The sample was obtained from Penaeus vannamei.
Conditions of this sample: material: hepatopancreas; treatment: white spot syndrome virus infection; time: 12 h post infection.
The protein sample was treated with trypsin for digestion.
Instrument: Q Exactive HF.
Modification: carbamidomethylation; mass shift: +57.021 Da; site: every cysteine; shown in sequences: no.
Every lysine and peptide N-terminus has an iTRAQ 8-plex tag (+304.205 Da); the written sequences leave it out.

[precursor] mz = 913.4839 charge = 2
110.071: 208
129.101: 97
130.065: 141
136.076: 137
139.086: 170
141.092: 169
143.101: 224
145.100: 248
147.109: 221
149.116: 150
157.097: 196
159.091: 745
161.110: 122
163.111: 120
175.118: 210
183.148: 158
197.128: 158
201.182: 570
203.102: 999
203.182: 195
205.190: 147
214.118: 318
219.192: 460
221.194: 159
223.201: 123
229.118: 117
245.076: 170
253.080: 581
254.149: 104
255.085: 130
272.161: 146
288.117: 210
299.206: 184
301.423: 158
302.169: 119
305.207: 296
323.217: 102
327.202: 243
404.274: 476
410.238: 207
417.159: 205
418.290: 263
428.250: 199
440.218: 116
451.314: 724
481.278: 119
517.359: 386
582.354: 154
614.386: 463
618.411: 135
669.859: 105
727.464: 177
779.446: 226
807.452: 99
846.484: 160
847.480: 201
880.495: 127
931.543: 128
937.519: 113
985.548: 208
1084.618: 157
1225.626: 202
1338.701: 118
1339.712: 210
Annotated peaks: 203.102 y2 +PS, 302.169 y3 +V, 404.274 b1 +V, 517.359 b2 +I, 779.446 b4 +FD, 880.495 b5 +T, 937.519 b6 +G, 1225.626 b9 +SSN, 1338.701 b10 +L, 159.091 imm W, 305.207 whole tag
Peptide call: VIFDTGSSNLWVPS
Probability: 99%
Also possible: none
Molecular formula: C77[13C]7H128N19[15N]O25
Monoisotopic mass: 1824.9565 Da
Mass error: -1.8 ppm
Cleavages seen: 9 of 13
Peptide ends: one end was not made by the enzyme